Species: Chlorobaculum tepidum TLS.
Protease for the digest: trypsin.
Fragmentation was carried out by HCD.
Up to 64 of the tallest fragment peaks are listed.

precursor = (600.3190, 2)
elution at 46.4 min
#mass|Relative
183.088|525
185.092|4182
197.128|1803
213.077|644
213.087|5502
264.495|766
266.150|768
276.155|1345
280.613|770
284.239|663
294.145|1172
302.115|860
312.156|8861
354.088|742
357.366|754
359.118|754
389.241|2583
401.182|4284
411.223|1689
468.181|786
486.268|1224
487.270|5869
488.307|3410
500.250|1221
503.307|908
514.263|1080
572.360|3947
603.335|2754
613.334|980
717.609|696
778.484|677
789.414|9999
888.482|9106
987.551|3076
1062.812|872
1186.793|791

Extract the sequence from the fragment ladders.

Charge 2+ and m/z 600.3190 put the neutral mass of the precursor at 1198.623 Da.

y series, C-terminal end first, starting from the mass of water plus a proton (19.018):
y2 276.155: +257.137 = a gap consistent with E + K, or R + T
y3 389.241: +113.086 = L/I
y4 488.307: +99.066 = V
y5 603.335: +115.028 = D
y6 789.414: +186.079 = W
y7 888.482: +99.068 = V
y8 987.551: +99.069 = V
Taking the last y ion from MH+ leaves 212.08 = a gap consistent with D + P

Series: b; read from: N-terminus; start: a proton (1.007):
b2 213.087: +212.080 = a gap consistent with D + P
b3 312.156: +99.069 = V
b4 411.223: +99.067 = V

These steps get as far as <gap 212.080>VVWDVL<gap 257.137>, leaving the gaps open. Each L may be isoleucine.

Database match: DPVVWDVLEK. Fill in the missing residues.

- DP: calculated 212.080, observed 212.080
- EK: calculated 257.138, observed 257.137
Its calculated mass is 1198.623 Da, and the precursor gives 1198.623.

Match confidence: 99%
What each peak is:
185.092 a(2)
197.128 int. PV
213.087 b(2)
276.155 y(2)
294.145 b(3)-H2O
302.115 int. WD
312.156 b(3)
389.241 y(3)
401.182 int. VWD
411.223 b(4)
488.307 y(4)
500.250 int. VVWD
514.263 int. WDVL
603.335 y(5)
789.414 y(6)
888.482 y(7)
987.551 y(8)